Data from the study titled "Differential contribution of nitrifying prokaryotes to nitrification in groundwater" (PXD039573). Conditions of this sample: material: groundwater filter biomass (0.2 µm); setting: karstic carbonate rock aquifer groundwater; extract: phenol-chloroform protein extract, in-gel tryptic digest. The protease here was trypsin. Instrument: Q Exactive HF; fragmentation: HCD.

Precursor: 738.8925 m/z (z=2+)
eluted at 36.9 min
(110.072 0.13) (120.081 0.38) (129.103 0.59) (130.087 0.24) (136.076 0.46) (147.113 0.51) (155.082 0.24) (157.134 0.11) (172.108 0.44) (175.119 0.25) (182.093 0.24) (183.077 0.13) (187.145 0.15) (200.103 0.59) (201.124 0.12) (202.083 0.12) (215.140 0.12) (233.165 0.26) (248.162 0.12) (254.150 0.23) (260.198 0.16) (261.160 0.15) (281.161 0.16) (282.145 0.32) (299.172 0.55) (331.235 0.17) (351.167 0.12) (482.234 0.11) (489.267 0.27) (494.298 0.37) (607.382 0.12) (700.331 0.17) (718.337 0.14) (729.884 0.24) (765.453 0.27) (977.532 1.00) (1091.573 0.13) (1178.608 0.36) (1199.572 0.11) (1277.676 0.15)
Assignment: QAVSNPDGTIYAIK (confident)
Modified residues: none; Chemical formula: C65H105N17O22; Precursor error: +5.7 ppm; Stretches of unproven order: Q1-A2, P6-D7, G8-T9
Peak annotations:
129.103  y1-H2O
130.087  y1-NH3
136.076  immonium Y
147.113  y1
172.108  a2
182.093  b2-H2O
183.077  b2-NH3
187.145  int(TI-CO)
200.103  b2
202.083  int(SN)
215.140  int(TI)
260.198  y2
281.161  b3-H2O
282.145  b3-NH3
299.172  b3
331.235  y3
482.234  b5-H2O
489.267  y9 2+
494.298  y4
607.382  y5
729.884  prec-H2O 2+
765.453  y7
977.532  y9
1091.573  y10
1178.608  y11
1199.572  b12-H2O
1277.676  y12